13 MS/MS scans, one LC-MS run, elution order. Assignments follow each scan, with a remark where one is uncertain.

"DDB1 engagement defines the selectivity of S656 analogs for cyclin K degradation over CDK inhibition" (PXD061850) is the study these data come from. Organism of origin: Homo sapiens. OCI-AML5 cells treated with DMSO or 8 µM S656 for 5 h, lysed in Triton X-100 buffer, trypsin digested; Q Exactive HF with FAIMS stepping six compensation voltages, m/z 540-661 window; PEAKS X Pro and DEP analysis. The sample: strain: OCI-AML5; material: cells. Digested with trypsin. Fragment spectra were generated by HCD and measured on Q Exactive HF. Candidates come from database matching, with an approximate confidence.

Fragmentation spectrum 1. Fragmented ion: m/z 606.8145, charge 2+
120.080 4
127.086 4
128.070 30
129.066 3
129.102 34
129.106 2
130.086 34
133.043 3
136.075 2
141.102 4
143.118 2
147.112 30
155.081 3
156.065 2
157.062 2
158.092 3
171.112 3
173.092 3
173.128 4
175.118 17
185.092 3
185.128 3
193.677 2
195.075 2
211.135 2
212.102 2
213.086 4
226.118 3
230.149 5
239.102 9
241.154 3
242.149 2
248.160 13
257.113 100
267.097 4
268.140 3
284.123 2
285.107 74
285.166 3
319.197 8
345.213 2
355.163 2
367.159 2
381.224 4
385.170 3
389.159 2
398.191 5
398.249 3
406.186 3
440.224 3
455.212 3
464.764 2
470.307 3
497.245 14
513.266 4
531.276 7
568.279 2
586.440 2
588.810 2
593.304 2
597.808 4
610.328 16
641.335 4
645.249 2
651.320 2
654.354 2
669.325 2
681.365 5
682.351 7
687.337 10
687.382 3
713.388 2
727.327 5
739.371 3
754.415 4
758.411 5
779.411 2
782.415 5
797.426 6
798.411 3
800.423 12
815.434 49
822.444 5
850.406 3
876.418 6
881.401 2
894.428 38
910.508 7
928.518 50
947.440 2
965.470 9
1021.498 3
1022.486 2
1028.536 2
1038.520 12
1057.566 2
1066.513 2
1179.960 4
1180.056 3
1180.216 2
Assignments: 147.112 y1 +K, 248.160 y2 +T, 319.197 y3 +A, 531.276 y5 +PD, 687.382 y6 +R, 758.411 y7 +A, 815.434 y8 +G, 928.518 y9 +L, 464.764 y9++, 1057.566 y10 +E, 156.065 b1 +(+26)-E, 285.107 b2 +E, 398.191 b3 +L, 455.212 b4 +G, 682.351 b6 +AR, 894.428 b8 +PD, 965.470 b9 +A, 1066.513 b10 +T, 129.102 y1-H2O, 130.086 y1-NH3, 230.149 y2-H2O, 513.266 y5-H2O, 797.426 y8-H2O, 798.411 y8-NH3, 910.508 y9-H2O, 267.097 b2-H2O, 876.418 b8-H2O, 128.070 a1, 257.113 a2, 654.354 a6, 1038.520 a10, 597.808 precursor-H2O++, 129.066 int GA, 143.118 int LG-CO, 155.081 int AT-H2O, 171.112 int LG, 173.092 int AT, 185.092 int PD-CO, 213.086 int PD, 242.149 int LGA, 284.123 int PDA, 285.166 int GAR, 385.170 int PDAT, 398.249 int LGAR, 440.224 int ARPD
Possible sequences:
  (+26)-EELGARPDATK (fairly high)

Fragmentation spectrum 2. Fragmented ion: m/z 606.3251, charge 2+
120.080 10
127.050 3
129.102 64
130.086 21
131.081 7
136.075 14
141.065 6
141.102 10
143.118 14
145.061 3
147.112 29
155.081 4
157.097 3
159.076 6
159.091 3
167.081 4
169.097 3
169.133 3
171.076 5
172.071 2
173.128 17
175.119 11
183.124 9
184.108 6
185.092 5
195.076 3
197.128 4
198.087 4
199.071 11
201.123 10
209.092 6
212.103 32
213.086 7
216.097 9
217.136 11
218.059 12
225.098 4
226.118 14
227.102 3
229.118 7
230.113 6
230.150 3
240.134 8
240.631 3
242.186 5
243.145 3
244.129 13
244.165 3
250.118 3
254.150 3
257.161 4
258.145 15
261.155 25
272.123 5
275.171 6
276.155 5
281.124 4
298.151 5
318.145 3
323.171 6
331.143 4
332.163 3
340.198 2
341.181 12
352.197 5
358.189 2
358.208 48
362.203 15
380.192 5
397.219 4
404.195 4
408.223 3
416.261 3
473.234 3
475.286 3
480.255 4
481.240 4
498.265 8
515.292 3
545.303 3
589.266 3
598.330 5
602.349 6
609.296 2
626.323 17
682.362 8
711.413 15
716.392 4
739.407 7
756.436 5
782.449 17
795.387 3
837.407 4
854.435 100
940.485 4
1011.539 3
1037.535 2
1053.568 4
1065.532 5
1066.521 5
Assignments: 147.112 y1 +K, 261.155 y2 +N, 358.208 y3 +P, 473.234 y4 +D, 183.124 b1 +(+26)-R, 298.151 b2 +D, 397.219 b3 +V, 498.265 b4 +T, 626.323 b5 +Q, 739.407 b6 +L, 854.435 b7 +D, 1065.532 b9 +PN, 129.102 y1-H2O, 130.086 y1-NH3, 243.145 y2-H2O, 244.129 y2-NH3, 340.198 y3-H2O, 341.181 y3-NH3, 281.124 b2-NH3, 380.192 b3-NH3, 480.255 b4-H2O, 481.240 b4-NH3, 609.296 b5-NH3, 837.407 b7-NH3, 598.330 a5, 711.413 a6, 1037.535 a9
Possible sequences:
  (+26)-RDVTQLDPNK (fairly high)

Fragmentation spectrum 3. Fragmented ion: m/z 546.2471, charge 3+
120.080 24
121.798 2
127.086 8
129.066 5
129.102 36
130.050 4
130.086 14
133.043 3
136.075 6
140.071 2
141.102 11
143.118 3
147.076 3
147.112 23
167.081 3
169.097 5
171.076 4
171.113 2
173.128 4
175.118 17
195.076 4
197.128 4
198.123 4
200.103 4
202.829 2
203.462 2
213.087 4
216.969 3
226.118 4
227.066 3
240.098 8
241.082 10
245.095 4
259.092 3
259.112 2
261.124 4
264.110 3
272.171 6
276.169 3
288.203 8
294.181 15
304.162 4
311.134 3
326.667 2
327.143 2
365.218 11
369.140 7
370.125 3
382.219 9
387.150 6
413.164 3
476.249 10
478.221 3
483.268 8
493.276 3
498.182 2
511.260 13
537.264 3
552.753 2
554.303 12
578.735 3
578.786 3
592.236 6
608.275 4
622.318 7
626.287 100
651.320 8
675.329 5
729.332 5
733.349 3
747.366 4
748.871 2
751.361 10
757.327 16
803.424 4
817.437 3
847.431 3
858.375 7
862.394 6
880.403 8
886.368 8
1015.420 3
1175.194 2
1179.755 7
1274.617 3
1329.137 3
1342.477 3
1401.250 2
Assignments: 147.112 y1 +K, 294.181 y2 +F, 365.218 y3 +A, 493.276 y4 +Q, 622.318 y5 +E, 751.361 y6 +E, 880.403 y7 +E, 382.219 b3 +(cam)-RPA, 511.260 b4 +E, 626.287 b5 +D, 757.327 b6 +M, 886.368 b7 +E, 1015.420 b8 +E, 129.102 y1-H2O, 130.086 y1-NH3, 276.169 y2-H2O, 476.249 y4-NH3, 733.349 y6-H2O, 862.394 y7-H2O, 608.275 b5-H2O, 483.268 a4, 729.332 a6, 858.375 a7, 141.102 int PA-CO, 169.097 int PA, 200.103 int QA, 241.082 int EE-H2O, 259.092 int EE, 369.140 int EEQ-H2O, 387.150 int EEQ, 413.164 int PAED, 120.080 imm F
Possible sequences:
  (cam)-RPAEDMEEEQAFK (medium)

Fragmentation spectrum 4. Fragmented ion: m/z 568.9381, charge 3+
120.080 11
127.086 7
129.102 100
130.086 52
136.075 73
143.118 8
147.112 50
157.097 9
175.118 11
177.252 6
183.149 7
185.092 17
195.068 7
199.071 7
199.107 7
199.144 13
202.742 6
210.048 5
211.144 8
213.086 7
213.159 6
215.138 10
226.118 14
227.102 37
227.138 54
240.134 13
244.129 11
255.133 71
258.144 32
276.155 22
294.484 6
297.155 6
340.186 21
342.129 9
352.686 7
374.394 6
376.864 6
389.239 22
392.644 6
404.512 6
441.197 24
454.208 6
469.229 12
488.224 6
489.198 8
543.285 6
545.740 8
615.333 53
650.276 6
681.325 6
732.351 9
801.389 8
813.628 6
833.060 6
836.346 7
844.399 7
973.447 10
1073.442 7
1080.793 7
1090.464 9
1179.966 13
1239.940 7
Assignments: 147.112 y1 +K, 276.155 y2 +E, 389.239 y3 +L, 615.333 y5 +PE, 844.399 y7 +ND, 973.447 y8 +E, 255.133 b2 +(+26)-LD, 441.197 b4 +AD, 732.351 b6 +KY, 488.224 b8++ +EN, 1090.464 b9 +D, 545.740 b9++, 129.102 y1-H2O, 130.086 y1-NH3, 258.144 y2-H2O, 1073.442 b9-NH3, 650.276 b11-NH3++, 227.138 a2, 185.092 int DP-CO, 199.107 int PE-CO, 213.086 int DP, 227.102 int PE, 244.129 int DK, 340.186 int PEL, 342.129 int DPE, 469.229 int PELE, 136.075 imm Y
Possible sequences:
  (+26)-LDADKYENDPELEK (fairly high)

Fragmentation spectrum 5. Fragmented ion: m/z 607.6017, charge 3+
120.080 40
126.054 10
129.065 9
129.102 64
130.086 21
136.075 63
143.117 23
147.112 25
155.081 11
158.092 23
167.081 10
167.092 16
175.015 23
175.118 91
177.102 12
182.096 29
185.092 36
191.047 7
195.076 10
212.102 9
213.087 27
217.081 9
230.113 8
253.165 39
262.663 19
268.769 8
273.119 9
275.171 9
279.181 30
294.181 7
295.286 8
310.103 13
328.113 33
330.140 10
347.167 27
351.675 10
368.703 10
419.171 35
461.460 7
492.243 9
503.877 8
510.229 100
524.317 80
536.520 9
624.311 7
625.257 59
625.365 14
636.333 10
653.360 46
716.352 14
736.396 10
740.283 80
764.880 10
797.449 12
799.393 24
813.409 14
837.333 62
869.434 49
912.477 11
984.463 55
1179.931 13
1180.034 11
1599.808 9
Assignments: 175.118 y1 +R, 347.167 y3 +GD, 510.229 y4 +Y, 625.257 y5 +D, 740.283 y6 +D, 837.333 y7 +P, 419.171 y7++, 524.317 b4, 262.663 b4++, 653.360 b5 +E, 869.434 b7 +TD, 984.463 b8 +D, 158.092 y1-NH3, 273.119 y2-NH3, 330.140 y3-NH3, 279.181 b2-NH3, 636.333 b5-NH3, 736.396 b6-H2O, 368.703 b6-H2O++, 625.365 a5, 185.092 int DP-CO, 213.087 int DP, 217.081 int TD, 328.113 int DDP, 136.075 imm Y
Possible sequences:
  (+26)-IRLDETDDPDDYGDR (fairly high)

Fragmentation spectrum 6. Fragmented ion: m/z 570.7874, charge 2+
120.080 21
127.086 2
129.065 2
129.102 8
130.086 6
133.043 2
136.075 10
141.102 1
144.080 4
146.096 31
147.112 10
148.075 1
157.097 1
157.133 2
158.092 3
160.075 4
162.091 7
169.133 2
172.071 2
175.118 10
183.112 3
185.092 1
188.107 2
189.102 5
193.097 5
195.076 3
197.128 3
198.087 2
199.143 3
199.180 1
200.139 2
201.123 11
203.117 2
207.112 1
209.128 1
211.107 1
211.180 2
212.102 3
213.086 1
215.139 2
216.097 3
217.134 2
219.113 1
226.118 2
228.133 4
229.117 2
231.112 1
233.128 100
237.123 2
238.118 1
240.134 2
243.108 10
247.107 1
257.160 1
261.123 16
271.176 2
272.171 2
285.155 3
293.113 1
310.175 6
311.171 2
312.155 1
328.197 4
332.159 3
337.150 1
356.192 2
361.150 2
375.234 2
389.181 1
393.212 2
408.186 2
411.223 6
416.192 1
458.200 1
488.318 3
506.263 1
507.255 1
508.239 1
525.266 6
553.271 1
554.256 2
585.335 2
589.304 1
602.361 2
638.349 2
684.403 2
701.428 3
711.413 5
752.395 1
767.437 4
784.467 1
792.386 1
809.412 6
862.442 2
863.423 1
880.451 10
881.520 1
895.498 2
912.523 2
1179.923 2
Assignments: 147.112 y1 +K, 310.175 y2 +Y, 411.223 y3 +T, 525.266 y4 +N, 638.349 y5 +L, 752.395 y6 +N, 809.412 y7 +G, 880.451 y8 +A, 261.123 b2 +(+26)-SF, 332.159 b3 +A, 389.181 b4 +G, 129.102 y1-H2O, 130.086 y1-NH3, 393.212 y3-H2O, 507.255 y4-H2O, 508.239 y4-NH3, 792.386 y7-NH3, 862.442 y8-H2O, 863.423 y8-NH3, 233.128 a2, 129.065 int AG, 172.071 int GN, 198.087 int NT-H2O, 200.139 int NL-CO, 216.097 int NT, 219.113 int FA, 228.133 int NL, 243.108 int AGN, 285.155 int GNL, 356.192 int AGNL, 120.080 imm F, 136.075 imm Y
Possible sequences:
  (+26)-SFAGNLNTYK (fairly high)

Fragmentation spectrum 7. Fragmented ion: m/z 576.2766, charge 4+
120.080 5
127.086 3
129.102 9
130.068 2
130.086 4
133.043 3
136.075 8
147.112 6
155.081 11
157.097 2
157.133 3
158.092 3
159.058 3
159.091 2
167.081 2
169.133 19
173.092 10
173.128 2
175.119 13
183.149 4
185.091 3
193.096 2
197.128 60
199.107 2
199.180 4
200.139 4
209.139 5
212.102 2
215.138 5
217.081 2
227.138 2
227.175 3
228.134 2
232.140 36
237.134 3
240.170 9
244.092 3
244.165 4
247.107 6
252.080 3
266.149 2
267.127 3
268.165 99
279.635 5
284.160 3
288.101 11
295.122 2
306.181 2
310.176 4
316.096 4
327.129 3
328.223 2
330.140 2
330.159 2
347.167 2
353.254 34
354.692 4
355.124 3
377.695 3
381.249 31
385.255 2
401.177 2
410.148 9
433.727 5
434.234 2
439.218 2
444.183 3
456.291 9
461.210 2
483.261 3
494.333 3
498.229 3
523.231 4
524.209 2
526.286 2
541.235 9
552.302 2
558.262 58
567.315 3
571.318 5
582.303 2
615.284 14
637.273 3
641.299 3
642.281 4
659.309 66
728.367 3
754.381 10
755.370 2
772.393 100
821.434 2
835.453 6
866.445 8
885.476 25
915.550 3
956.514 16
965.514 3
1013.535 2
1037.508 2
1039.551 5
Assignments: 175.119 y1 +R, 385.255 y3 +PI, 456.291 y4 +A, 571.318 y5 +D, 354.692 y6++ +H, 866.445 y8 +GT, 433.727 y8++, 965.514 y9 +V, 483.261 y9++, 295.122 b2 +(+26)-MH, 410.148 b3 +D, 523.231 b4 +L, 637.273 b5 +N, 158.092 y1-NH3, 130.068 a1, 267.127 a2
Possible sequences:
  (+26)-MHDLNTDQENLVGTHDAPIR (low)

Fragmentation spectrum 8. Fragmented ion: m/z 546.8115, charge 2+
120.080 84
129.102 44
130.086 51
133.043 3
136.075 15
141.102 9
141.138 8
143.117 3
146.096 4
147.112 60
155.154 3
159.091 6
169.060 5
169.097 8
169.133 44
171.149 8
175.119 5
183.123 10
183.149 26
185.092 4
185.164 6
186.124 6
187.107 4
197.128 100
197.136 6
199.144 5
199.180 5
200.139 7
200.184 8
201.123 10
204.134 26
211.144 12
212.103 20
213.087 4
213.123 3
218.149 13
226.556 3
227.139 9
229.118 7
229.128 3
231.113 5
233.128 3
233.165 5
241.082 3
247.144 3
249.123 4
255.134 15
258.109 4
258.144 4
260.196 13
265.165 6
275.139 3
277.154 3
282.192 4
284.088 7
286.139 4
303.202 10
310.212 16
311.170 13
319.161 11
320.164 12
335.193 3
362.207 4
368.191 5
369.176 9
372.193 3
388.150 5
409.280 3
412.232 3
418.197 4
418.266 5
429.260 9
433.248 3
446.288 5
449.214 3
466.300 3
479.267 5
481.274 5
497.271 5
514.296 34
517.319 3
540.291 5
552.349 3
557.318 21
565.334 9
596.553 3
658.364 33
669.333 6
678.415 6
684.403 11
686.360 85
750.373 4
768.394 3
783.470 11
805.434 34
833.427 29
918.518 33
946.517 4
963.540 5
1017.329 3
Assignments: 147.112 y1 +K, 260.196 y2 +I, 183.123 b1 +(+26)-R, 282.192 b2 +V, 429.260 b3 +F, 557.318 b4 +Q, 686.360 b5 +E, 833.427 b6 +F, 946.517 b7 +I, 129.102 y1-H2O, 130.086 y1-NH3, 265.165 b2-NH3, 412.232 b3-NH3, 540.291 b4-NH3, 669.333 b5-NH3, 658.364 a5, 805.434 a6, 918.518 a7, 120.080 imm F
Possible sequences:
  (+26)-RVFQEFIK (medium)

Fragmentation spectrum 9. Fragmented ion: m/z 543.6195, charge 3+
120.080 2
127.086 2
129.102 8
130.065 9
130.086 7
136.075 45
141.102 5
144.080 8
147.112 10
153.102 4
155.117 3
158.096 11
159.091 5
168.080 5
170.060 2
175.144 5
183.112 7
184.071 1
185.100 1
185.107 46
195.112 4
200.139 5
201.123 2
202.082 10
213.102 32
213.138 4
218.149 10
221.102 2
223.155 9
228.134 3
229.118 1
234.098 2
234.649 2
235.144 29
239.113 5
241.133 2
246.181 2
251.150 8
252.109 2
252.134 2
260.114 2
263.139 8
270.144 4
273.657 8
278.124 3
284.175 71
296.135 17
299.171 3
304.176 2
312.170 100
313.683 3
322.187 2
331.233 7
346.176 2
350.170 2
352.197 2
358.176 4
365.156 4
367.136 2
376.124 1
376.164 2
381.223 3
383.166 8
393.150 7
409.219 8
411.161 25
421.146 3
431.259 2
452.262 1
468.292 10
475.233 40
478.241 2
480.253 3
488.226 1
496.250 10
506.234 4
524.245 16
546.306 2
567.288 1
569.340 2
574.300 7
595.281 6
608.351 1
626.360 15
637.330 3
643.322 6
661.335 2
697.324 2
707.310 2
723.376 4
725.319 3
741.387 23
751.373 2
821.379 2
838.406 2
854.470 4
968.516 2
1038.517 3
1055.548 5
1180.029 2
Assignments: 147.112 y1 +K, 218.149 y2 +A, 331.233 y3 +I, 468.292 y4 +H, 234.649 y4++, 569.340 y5 +T, 626.360 y6 +G, 313.683 y6++, 741.387 y7 +D, 854.470 y8 +I, 968.516 y9 +N, 1055.548 y10 +S, 312.170 b2 +(+26)-VW, 475.233 b3 +Y, 574.300 b4 +V, 661.335 b5 +S, 129.102 y1-H2O, 130.086 y1-NH3, 200.139 y2-H2O, 201.123 y2-NH3, 608.351 y6-H2O, 723.376 y7-H2O, 1038.517 y10-NH3, 643.322 b5-H2O, 284.175 a2, 546.306 a4, 184.071 int SN-H2O, 202.082 int SN, 221.102 int TH-H2O, 223.155 int HI-CO, 228.134 int NI, 229.118 int ID, 235.144 int YV-CO, 239.113 int TH, 251.150 int HI, 263.139 int YV, 278.124 int GTH-H2O, 296.135 int GTH, 322.187 int HIA, 350.170 int YVS, 352.197 int THI, 409.219 int GTHI, 411.161 int DGTH, 136.075 imm Y, 159.091 imm W
Possible sequences:
  (+26)-VWYVSNIDGTHIAK (fairly high)

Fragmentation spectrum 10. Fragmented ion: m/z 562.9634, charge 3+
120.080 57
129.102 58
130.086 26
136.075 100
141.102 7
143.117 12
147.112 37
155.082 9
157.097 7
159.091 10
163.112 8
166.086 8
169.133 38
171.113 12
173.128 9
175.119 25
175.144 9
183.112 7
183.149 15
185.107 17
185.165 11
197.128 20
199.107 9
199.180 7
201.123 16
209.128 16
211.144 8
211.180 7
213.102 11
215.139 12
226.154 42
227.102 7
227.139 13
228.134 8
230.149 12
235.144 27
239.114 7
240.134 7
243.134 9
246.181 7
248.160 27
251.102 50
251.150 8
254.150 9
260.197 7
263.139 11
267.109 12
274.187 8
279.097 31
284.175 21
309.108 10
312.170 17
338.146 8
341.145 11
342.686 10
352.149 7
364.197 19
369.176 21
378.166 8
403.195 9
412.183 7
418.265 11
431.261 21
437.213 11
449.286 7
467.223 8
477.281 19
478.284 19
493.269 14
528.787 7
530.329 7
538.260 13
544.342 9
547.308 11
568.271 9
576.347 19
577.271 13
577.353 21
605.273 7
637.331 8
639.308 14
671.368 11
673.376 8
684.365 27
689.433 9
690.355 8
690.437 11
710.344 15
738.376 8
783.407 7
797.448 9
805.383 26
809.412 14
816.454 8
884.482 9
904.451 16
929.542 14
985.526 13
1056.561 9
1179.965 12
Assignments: 147.112 y1 +K, 248.160 y2 +T, 418.265 y4 +AV, 547.308 y5 +E, 684.365 y6 +H, 342.686 y6++, 797.448 y7 +I, 884.482 y8 +S, 985.526 y9 +T, 493.269 y9++, 1056.561 y10 +A, 528.787 y10++, 254.150 b2 +(+26)-NL, 369.176 b3 +D, 129.102 y1-H2O, 130.086 y1-NH3, 230.149 y2-H2O, 201.123 y4-NH3++, 352.149 b3-NH3, 226.154 a2, 338.146 int HEA, 378.166 int DYV, 437.213 int HEAV, 467.223 int SIHE, 136.075 imm Y
Possible sequences:
  (+26)-NLDYVATSIHEAVTK (fairly high)

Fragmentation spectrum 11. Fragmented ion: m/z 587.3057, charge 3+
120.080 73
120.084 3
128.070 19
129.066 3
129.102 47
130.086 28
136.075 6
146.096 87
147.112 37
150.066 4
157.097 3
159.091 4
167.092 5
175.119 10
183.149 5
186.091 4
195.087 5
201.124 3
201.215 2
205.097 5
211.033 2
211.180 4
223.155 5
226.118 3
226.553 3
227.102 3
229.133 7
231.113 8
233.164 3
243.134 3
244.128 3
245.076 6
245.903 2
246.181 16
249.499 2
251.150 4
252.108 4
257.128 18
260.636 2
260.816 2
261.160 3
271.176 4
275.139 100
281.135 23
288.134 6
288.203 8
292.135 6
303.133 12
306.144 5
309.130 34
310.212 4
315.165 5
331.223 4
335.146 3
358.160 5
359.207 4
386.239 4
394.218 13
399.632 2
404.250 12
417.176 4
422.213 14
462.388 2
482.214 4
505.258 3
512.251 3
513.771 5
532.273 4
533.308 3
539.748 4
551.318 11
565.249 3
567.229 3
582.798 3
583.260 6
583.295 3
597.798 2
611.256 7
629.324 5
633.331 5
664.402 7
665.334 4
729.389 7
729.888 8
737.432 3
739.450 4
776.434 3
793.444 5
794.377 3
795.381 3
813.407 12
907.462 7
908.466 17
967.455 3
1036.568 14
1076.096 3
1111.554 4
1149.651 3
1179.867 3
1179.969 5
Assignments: 147.112 y1 +K, 246.181 y2 +V, 404.250 y4 +GT, 551.318 y5 +F, 664.402 y6 +L, 793.444 y7 +E, 908.466 y8 +D, 1036.568 y9 +K, 1149.651 y10 +I, 729.389 y14++, 303.133 b2 +(+26)-EF, 417.176 b4 +GG, 611.256 b6 +GH, 967.455 b9 +IKD, 129.102 y1-H2O, 130.086 y1-NH3, 386.239 y4-H2O, 533.308 y5-H2O, 539.748 b10-H2O++, 128.070 a1, 275.139 a2, 583.260 a6, 167.092 int GH-CO, 195.087 int GH, 201.124 int TV, 205.097 int FG, 223.155 int HI-CO, 233.164 int LF-CO, 243.134 int EL, 244.128 int KD, 245.076 int DE, 251.150 int HI, 252.108 int GGH, 261.160 int LF, 288.134 int FGT-H2O, 306.144 int FGT, 309.130 int GGGH, 358.160 int DEL, 120.080 imm F, 729.888 y14++ iso1
Possible sequences:
  (+26)-EFGGGHIKDELFGTVK (fairly high)

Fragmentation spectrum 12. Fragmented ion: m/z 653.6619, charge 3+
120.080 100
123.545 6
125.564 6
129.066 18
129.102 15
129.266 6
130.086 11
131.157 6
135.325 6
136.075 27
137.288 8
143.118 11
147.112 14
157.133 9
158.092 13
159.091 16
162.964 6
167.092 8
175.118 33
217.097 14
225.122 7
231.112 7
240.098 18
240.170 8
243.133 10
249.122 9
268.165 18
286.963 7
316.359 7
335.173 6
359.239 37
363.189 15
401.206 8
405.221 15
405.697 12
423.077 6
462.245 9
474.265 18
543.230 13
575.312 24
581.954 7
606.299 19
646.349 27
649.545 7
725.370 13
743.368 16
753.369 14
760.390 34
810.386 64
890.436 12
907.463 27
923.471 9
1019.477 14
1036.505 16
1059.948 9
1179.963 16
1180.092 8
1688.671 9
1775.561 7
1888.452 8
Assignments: 175.118 y1 +R, 359.239 y3 +AL, 474.265 y4 +D, 575.312 y5 +T, 646.349 y6 +A, 760.390 y7 +N, 907.463 y8 +F, 1036.505 y9 +E, 268.165 b2 +(+26)-IQ, 405.221 b3 +H, 462.245 b4 +G, 606.299 b6 +SG, 753.369 b7 +F, 810.386 b8 +G, 405.697 b8++, 923.471 b9 +I, 158.092 y1-NH3, 890.436 y8-NH3, 1019.477 y9-NH3, 240.170 a2, 725.370 a7, 225.122 int IE-H2O, 243.133 int IE, 120.080 imm F
Possible sequences:
  (+26)-IQHGSGFGIEFNATDALR (fairly high)

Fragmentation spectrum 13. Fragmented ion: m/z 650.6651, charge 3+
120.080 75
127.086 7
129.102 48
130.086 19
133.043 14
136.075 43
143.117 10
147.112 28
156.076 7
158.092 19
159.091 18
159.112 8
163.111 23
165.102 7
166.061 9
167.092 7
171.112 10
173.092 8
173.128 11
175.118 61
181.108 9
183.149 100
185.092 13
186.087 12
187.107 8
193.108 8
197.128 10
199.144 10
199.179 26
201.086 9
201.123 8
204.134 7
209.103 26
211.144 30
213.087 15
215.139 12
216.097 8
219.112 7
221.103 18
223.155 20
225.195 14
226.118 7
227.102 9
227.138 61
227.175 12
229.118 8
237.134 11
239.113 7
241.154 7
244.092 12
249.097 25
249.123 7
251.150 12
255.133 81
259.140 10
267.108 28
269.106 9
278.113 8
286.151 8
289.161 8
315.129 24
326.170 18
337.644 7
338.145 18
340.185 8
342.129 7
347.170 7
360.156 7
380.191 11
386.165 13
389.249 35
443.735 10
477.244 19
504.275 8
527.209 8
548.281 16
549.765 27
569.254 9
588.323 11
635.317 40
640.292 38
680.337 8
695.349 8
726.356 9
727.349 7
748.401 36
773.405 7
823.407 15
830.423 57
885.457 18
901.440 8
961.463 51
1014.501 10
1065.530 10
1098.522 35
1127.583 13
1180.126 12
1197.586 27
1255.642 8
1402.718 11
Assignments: 175.118 y1 +R, 389.249 y3 +LT, 504.275 y4 +D, 635.317 y5 +M, 748.401 y6 +I, 885.457 y7 +H, 1014.501 y8 +E, 1127.583 y9 +L, 1255.642 y10 +Q, 1402.718 y11 +F, 211.144 b2 +(+26)-AL, 340.185 b3 +E, 477.244 b4 +H, 548.281 b5 +A, 695.349 b6 +F, 823.407 b7 +Q, 1065.530 b9 +LE, 158.092 y1-NH3, 259.140 y2-NH3, 183.149 a2, 338.145 int EHA, 347.170 int AFQ, 360.156 int IMD, 380.191 int LEH, 120.080 imm F
Possible sequences:
  (+26)-ALEHAFQLEHIMDLTR (fairly high)